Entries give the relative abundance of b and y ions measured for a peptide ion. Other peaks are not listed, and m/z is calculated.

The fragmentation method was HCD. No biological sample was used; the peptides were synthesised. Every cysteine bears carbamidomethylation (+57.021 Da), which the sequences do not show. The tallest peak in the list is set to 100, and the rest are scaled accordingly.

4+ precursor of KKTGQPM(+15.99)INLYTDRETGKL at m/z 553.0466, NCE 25
129.102 13 b2^2
132.102 13 y1
394.210 13 b7^2
450.752 13 b8^2
507.774 7 b9^2
541.777 27 y9^2
543.325 27 b5
556.287 100 y14^3
564.316 13 b10^2
598.320 20 y10^2
655.341 40 y11^2
693.362 7 b18^3
694.361 13 y18^3
711.883 27 y12^2
833.927 13 y14^2

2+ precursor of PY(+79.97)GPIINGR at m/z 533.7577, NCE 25
175.119 6 y1
232.140 9 y2
341.090 66 b2
346.183 35 y3
398.111 17 b3
459.267 29 y4
572.352 6 y5
608.248 29 b5
669.404 22 y6
721.332 22 b6
726.426 100 y7
835.375 8 b7
969.455 44 y8

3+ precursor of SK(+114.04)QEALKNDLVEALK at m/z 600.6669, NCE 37
147.113 100 y1
260.197 57 y2
330.177 25 b2
331.234 49 y3
458.236 16 b3
460.277 63 y4
515.301 22 y9^2
559.345 60 y5
564.786 10 b9^2
571.843 9 y10^2
658.315 23 b5
671.882 13 y12^2
672.429 44 y6
735.912 21 y13^2
771.400 22 b6
787.456 50 y7
899.495 6 b7
901.499 95 y8
1029.594 37 y9
1142.678 15 y10
1213.715 12 y11

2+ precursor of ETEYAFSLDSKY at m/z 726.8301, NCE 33
182.081 26 y1
231.098 43 b2
310.176 40 y2
360.140 38 b3
397.208 66 y3
512.235 54 y4
594.241 8 b5
625.319 34 y5
712.351 96 y6
859.420 100 y7
930.457 92 y8
1093.520 45 y9
1222.563 20 y10

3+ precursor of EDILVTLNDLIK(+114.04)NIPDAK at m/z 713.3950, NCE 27
147.113 5 y1
218.150 21 y2
245.077 46 b2
329.182 2 y6^2
333.177 4 y3
358.161 48 b3
430.230 100 y4
450.251 8 y7^2
471.245 19 b4
506.793 6 y8^2
543.314 10 y5
563.335 4 y9^2
570.313 8 b5
620.848 3 y10^2
657.357 22 y6
671.361 2 b6
677.870 19 y11^2
734.412 19 y12^2
784.936 70 y13^2
834.470 58 y14^2
891.012 28 y15^2
899.495 24 y7
947.554 6 y16^2
1005.068 1 y17^2
1012.579 12 y8
1125.663 6 y9
1239.683 3 b11
1240.690 6 y10
1354.733 7 y11
1467.817 1 y12

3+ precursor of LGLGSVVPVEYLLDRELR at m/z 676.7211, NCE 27
171.113 16 b2
175.119 1 y1
284.197 10 b3
287.177 2 y4^2
288.203 6 y2
341.218 6 b4
428.250 2 b5
527.319 3 b6
539.306 1 y8^2
573.347 4 y4
626.387 3 b7
701.888 56 y11^2
751.422 49 y12^2
800.956 31 y13^2
801.458 29 y6
844.473 35 y14^2
872.983 100 y15^2
929.525 13 y16^2
958.036 28 y17^2

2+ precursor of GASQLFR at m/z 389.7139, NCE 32
129.066 32 b2
175.119 41 y1
216.098 30 b3
322.187 53 y2
435.271 100 y3
563.330 39 y4
650.362 95 y5

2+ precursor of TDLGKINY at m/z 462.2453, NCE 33
182.081 100 y1
217.082 91 b2
296.124 14 y2
330.166 6 b3
409.208 11 y3
515.282 5 b5
537.303 11 y4
594.325 67 y5
628.366 9 b6
707.409 42 y6
822.436 9 y7